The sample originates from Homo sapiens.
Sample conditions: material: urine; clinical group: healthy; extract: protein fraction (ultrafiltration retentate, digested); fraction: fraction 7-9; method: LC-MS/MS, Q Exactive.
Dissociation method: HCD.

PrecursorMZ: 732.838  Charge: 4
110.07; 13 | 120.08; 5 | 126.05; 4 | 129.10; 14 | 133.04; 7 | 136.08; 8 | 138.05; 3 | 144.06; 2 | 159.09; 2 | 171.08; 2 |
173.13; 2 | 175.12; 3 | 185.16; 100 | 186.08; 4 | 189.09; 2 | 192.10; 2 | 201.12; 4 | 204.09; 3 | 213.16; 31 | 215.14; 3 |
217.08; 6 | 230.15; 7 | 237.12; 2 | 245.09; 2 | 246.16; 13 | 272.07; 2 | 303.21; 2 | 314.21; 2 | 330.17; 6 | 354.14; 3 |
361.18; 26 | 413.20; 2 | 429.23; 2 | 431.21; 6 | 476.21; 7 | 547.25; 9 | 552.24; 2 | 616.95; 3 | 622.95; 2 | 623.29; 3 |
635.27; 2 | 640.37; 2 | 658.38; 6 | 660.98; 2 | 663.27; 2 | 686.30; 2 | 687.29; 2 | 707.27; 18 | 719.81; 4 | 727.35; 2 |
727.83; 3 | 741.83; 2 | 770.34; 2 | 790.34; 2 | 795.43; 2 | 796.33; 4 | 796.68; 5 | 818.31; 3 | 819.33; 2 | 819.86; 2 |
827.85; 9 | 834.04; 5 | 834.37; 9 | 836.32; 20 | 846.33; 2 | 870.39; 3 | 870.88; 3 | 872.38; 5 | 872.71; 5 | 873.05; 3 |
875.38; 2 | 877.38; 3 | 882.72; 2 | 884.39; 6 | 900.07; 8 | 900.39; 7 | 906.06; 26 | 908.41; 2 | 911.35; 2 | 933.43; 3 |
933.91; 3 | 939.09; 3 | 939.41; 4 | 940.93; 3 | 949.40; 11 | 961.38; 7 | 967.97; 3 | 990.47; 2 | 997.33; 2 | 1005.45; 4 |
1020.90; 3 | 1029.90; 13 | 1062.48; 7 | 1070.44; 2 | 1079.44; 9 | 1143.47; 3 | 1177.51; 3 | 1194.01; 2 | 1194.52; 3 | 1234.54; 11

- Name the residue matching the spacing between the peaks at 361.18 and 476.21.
  The gap comes to 115.03. The residue that fits is aspartate (D), residue mass 115.03.

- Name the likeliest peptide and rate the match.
    LVTDLTKVHTEC[Carbamidomethyl]C[Carbamidomethyl]HGDLLEC[Carbamidomethyl]ADDRA (0.99)

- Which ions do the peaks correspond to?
  246.16 y2, 361.18 y3, 476.21 y4, 547.25 y5, 707.27 y6, 354.14 y6(2+), 836.32 y7, 949.40 y8, 1062.48 y9, 1177.51 y10, 1234.54 y11, 686.30 y12(2+), 846.33 y14(2+), 961.38 y16(2+), 1029.90 y17(2+), 1079.44 y18(2+), 1143.47 y19(2+), 1194.01 y20(2+), 796.33 y20(3+), 834.04 y21(3+), 872.38 y22(3+), 906.06 y23(3+), 939.09 y24(3+), 213.16 b2, 314.21 b3, 429.23 b4, 933.91 b16(2+), 622.95 b16(3+), 990.47 b17(2+), 818.31 y7-H2O, 1020.90 y17-H2O(2+), 1070.44 y18-H2O(2+), 185.16 a2, 173.13 internal VT-CO, 189.09 internal TD-CO, 201.12 internal VT, 215.14 internal LT, 217.08 internal TD, 230.15 internal TK, 330.17 internal TDL, 431.21 internal TDLT, 110.07 immonium H, 133.04 immonium C(cam), 623.29 b16(3+) 13C, 834.37 y21(3+) 13C, 1194.52 y20(2+) 13C